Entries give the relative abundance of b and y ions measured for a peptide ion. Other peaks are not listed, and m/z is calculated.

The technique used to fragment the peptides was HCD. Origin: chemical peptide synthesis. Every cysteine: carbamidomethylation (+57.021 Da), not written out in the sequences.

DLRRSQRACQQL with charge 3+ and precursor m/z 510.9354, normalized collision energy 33
132.102=0.714 [y1]
271.164=0.286 [b4^2+]
456.760=0.143 [b7^2+]
492.278=0.286 [b8^2+]
572.294=0.714 [b9^2+]
573.793=0.286 [y9^2+]
636.323=1.000 [b10^2+]
700.352=0.429 [b11^2+]

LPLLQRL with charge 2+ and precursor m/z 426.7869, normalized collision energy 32
132.102=0.020 [y1]
211.144=0.280 [b2]
288.203=0.030 [y2]
324.228=0.050 [b3]
370.245=0.670 [y6^2+]
416.262=0.250 [y3]
529.346=1.000 [y4]
642.430=0.910 [y5]
739.482=0.480 [y6]

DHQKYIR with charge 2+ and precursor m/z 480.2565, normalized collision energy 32
175.119=0.289 [y1]
253.093=0.979 [b2]
288.203=0.093 [y2]
381.152=0.144 [b3]
422.743=0.763 [y6^2+]
451.266=0.237 [y3]
509.247=0.010 [b4]
579.361=0.577 [y4]
672.310=0.021 [b5]
707.420=1.000 [y5]

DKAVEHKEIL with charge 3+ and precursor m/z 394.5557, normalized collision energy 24
132.102=0.610 [y1]
244.129=0.100 [b2]
245.186=0.020 [y2]
315.166=0.040 [b3]
320.195=0.130 [y5^2+]
340.672=0.070 [b6^2+]
384.716=0.030 [y6^2+]
404.719=0.080 [b7^2+]
414.235=0.050 [b4]
434.250=0.030 [y7^2+]
469.241=0.300 [b8^2+]
469.769=0.540 [y8^2+]
502.324=0.110 [y4]
525.783=1.000 [b9^2+]
533.816=0.140 [y9^2+]
543.277=0.040 [b5]
639.382=0.090 [y5]
680.336=0.030 [b6]
768.425=0.030 [y6]
808.431=0.040 [b7]
937.474=0.020 [b8]

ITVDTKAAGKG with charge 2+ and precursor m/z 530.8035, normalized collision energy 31
204.134=0.060 [y2]
215.139=0.570 [b2]
261.156=0.120 [y3]
314.207=0.080 [b3]
316.690=0.030 [y7^2+]
332.193=0.040 [y4]
374.203=0.070 [y8^2+]
403.230=0.120 [y5]
423.738=0.560 [y9^2+]
429.234=0.070 [b4]
474.261=0.830 [y10^2+]
531.325=1.000 [y6]
632.373=0.250 [y7]
747.400=0.680 [y8]
800.451=0.060 [b8]
846.468=1.000 [y9]
947.516=0.390 [y10]

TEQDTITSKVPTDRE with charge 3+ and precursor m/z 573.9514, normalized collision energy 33
231.098=0.460 [b2]
304.162=0.080 [y2]
309.148=0.140 [y5^2+]
516.770=0.100 [y9^2+]
520.236=0.050 [y4]
573.312=0.540 [y10^2+]
617.289=1.000 [y5]
623.836=0.170 [y11^2+]
681.349=0.200 [y12^2+]
716.357=0.230 [y6]
745.378=0.350 [y13^2+]
809.900=0.060 [y14^2+]
844.452=0.070 [y7]
931.484=0.120 [y8]
1032.532=0.150 [y9]
1145.616=0.050 [y10]

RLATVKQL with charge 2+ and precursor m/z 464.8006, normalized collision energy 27
132.102=0.020 [y1]
260.160=0.220 [y2]
335.224=0.010 [b6^2+]
341.230=0.020 [b3]
388.255=0.080 [y3]
399.253=0.550 [b7^2+]
442.277=0.080 [b4]
541.346=0.360 [b5]
669.441=1.000 [b6]
797.499=0.020 [b7]